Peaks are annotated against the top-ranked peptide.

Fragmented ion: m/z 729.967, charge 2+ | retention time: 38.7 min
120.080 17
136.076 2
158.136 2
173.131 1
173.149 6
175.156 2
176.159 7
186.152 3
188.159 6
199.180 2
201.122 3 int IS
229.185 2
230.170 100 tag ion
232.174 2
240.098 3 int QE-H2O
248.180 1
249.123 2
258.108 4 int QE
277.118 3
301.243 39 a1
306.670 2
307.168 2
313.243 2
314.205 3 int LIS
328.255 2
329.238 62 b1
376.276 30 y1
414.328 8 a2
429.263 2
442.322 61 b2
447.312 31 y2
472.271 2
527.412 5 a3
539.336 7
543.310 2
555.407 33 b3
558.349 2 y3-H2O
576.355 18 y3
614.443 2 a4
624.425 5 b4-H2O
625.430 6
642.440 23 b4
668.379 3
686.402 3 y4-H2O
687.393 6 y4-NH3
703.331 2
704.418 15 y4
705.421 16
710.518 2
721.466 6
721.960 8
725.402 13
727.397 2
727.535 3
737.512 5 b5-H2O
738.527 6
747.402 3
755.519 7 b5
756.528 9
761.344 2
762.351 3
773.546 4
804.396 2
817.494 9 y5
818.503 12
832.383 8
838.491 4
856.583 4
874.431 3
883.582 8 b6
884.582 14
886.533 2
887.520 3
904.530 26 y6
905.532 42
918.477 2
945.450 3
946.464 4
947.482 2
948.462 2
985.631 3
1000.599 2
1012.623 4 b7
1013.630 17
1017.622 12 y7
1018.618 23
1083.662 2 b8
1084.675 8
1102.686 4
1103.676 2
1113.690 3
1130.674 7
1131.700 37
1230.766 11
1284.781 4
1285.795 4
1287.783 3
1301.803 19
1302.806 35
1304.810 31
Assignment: [TMT6plex]-VLISLQEAK[TMT6plex] (99%)
PTMs: a TMT 6/10/11-plex tag on the N-terminus and a TMT 6/10/11-plex tag on K9; Elemental formula: C61[13C]8H121N13[15N]2O18; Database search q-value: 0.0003; Protein match: Complement C3 (C3, P01024); Taxon: Homo sapiens; Cleavage: one end was not made by the enzyme; Stretches of unproven order: none

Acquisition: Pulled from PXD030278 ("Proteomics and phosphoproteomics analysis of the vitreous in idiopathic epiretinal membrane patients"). The sample comes from Homo sapiens. Conditions of this sample: material: vitreous humor. Proteolytic enzyme: trypsin. Tandem mass spectra were obtained on Orbitrap Exploris 480 by means of HCD fragmentation.